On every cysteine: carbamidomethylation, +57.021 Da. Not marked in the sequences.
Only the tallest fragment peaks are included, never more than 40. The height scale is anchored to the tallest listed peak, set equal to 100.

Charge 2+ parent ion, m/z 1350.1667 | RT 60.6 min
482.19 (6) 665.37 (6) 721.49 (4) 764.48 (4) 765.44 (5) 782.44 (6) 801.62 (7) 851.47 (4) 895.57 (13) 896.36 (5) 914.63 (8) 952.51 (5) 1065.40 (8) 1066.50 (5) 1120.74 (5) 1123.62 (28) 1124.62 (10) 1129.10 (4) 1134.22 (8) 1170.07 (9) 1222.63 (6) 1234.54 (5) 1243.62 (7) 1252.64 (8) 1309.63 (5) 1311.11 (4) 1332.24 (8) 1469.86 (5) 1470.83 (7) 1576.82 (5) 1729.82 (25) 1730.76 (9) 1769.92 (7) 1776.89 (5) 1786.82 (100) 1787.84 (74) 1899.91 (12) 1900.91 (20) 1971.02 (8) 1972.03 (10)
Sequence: TLEVGAGTAIGPYCSVGCGALYNLGAK
Posterior probability: 0.90
Close rivals: none found
Mods: only the fixed ones
Elemental formula: C117H187N31O38S2
Theoretical neutral mass: 2698.3095 Da
Mass error: +3.5 ppm
Matched intensity: 73%
Bond coverage: 10 of 26
Protein match: Voltage-dependent anion-selective channel (25N14.5, Q586M2)
Protein positions: 128-154
Neutral mass: 2698.319 Da
Order not fixed by the main ion series: T1-V4, G5-T8, P12-C14, C18-L21, Y22-K27
Matched peaks: 482.19 b5-H2O; 665.37 y6; 782.44 b9-H2O; 895.57 b10-H2O; 952.51 b11-H2O; 1066.50 y10; 1123.62 y11; 1124.62 y11 M+1; 1129.10 y23 2+; 1222.63 y12; 1309.63 y13; 1576.82 b16; 1729.82 y16; 1730.76 y16 M+1; 1769.92 y17-NH3; 1776.89 b18-NH3; 1786.82 y17; 1787.84 y17 M+1; 1899.91 y18; 1971.02 y19; 1972.03 y19 M+1

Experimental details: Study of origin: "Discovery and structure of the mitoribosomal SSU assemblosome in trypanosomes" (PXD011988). This one is from Trypanosoma brucei brucei TREU927. Reduction (TCEP), alkylation (iodoacetamide), Lys-C and trypsin digestion, Sep-Pak tC18 cleanup; LC-MS/MS on LTQ Orbitrap Elite, 120,000 resolution MS1, ion trap fragmentation. Recorded for this sample: strain: TREU927; material: affinity-purified mitoribosomal small subunit assembly intermediate. Proteins were proteolysed with trypsin. Instrument of acquisition: LTQ Orbitrap Elite. Expect fragment mass errors of up to 0.5 m/z.